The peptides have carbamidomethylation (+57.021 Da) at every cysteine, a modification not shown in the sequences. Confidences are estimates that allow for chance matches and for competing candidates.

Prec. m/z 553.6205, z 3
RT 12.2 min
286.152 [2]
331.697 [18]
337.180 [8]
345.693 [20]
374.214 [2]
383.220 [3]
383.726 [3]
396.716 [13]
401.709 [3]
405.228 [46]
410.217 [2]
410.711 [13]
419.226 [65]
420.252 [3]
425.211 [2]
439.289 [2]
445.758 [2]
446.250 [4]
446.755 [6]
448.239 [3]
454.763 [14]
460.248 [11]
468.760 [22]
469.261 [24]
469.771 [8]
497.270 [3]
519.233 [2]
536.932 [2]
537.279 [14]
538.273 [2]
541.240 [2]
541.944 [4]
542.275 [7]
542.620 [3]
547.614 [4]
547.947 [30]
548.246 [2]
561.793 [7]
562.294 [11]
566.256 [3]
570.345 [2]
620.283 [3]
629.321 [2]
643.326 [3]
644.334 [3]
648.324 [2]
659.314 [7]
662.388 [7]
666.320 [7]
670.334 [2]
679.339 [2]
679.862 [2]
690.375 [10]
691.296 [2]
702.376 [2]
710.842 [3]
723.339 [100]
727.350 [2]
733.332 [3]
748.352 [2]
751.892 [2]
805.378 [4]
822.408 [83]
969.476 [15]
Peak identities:
mz,ion
723.339,y6
822.408,y7
419.226,b7++
547.947,parent-NH3+++
469.261,b8++ iso1
468.760,b8++
345.693,b6++
969.476,y8
537.279,y4
410.711,b7-NH3++
460.248,b8-NH3++
690.375,b6
337.180,b6-NH3++
666.320,y5
561.793,b10++
659.314,y11++
547.614,parent-H2O+++
805.378,y7-NH3
643.326,b11++
497.270,b9++
374.214,y3
410.217,b7-H2O++
670.334,b12-NH3++
286.152,y2-NH3
Interpretation: GRKPNHFVGEYAQR (confidence 0.99)
Modifications: none
Elemental formula: C73H111N25O20
Monoisotopic mass: 1657.8437 Da
Precursor error: -2.4 ppm
Bonds covered: 7 of 13
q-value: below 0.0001
Precursor neutral mass: 1657.840 Da
Order not fixed by the main ion series: G1-K3, P4-H6, A12-R14

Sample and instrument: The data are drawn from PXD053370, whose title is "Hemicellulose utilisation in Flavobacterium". The sample analysed here came from Flavobacterium sp. F52. Whole-cell proteomics of Flavobacterium strains grown on xyloglucan versus glucose as sole carbon source to identify the machinery for xyloglucan utilisation. Triplicate cultures were compared by label-free quantification, revealing an induced polysaccharide utilisation locus (XyGUL). Protease: trypsin. Source instrument: Orbitrap Fusion.